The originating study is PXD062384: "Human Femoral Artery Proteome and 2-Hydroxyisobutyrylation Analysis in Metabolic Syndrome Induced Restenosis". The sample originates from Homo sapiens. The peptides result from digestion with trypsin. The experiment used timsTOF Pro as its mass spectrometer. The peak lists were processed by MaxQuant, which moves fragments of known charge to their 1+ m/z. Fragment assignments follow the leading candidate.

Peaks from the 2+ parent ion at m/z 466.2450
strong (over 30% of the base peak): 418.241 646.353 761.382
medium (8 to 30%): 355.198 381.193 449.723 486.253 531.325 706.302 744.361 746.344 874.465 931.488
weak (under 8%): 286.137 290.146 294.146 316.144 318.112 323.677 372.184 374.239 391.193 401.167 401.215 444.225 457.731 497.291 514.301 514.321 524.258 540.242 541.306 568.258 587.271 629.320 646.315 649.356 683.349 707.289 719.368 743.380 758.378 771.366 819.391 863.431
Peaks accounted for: y2 at 290.146, y3 at 418.241, y4 at 531.325, y5 at 646.353, y5++ at 323.677, y6 at 761.382, y6++ at 381.193, y7 at 874.465, b3 at 286.137, b4 at 401.167, y3-NH3 at 401.215, y4-NH3 at 514.301, y5-NH3 at 629.320, y6-H2O++ at 372.184, precursor-NH3++ at 457.731, precursor at 931.488
Assignment: GLDDIKDR (confident)
Mods: none; Molecular formula: C38H66N12O15; Calculated mass: 930.4771 Da; Precursor error: -1.7 ppm; Matched intensity: 65%; From protein: Cofilin-2 (CFL2, Q9Y281); Position in protein: 139-146; Species: Homo sapiens; Observed mass: 930.475 Da; Peptide ends: one end was not made by the enzyme; Stretches of unproven order: D7-R8